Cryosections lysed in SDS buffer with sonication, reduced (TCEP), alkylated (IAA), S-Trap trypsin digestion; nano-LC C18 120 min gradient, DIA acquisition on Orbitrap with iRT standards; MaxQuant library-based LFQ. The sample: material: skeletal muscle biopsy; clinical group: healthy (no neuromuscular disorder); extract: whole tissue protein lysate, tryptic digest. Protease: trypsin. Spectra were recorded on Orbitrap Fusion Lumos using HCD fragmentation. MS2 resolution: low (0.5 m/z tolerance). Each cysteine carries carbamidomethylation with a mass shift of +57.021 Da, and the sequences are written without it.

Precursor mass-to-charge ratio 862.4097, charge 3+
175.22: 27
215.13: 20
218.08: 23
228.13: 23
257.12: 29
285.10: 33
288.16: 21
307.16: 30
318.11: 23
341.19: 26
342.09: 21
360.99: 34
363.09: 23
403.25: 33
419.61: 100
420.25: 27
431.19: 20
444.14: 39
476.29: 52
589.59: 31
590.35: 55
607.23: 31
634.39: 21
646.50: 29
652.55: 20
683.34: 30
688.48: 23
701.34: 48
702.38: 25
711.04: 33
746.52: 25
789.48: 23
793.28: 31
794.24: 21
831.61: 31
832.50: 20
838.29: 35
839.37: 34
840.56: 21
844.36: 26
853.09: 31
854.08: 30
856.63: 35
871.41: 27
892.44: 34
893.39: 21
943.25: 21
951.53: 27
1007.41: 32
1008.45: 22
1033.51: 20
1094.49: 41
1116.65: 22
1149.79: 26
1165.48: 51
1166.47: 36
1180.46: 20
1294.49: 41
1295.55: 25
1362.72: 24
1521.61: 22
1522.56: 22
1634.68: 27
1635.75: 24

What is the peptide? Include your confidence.
HFDTSLHILNLEASDVGEYHCK
How sure: high, 99%

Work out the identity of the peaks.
{"y2": 307.16, "y3": 444.14, "y4": 607.23, "y6": 793.28, "y7": 892.44, "y8": 1007.41, "y9": 1094.49, "y10": 1165.48, "y11": 1294.49, "y13": 1521.61, "y14": 1634.68, "y16++": 943.25, "b2": 285.10, "b6": 701.34, "b7": 838.29, "b7++": 419.61, "b8": 951.53, "b8++": 476.29, "b11++": 646.50, "b11+++": 431.19, "b12++": 711.04, "b13++": 746.52, "b6-H2O": 683.34, "a2": 257.12, "parent-H2O+++": 856.63, "b6 M+1": 702.38, "y7 M+1": 893.39, "y8 M+1": 1008.45, "y10 M+1": 1166.47, "y11 M+1": 1295.55, "y13 M+1": 1522.56, "y14 M+1": 1635.75}

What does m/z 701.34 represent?
The annotation at m/z 701.34 is b6, which stands for the first 6 residues (HFDTSL), charge 1+.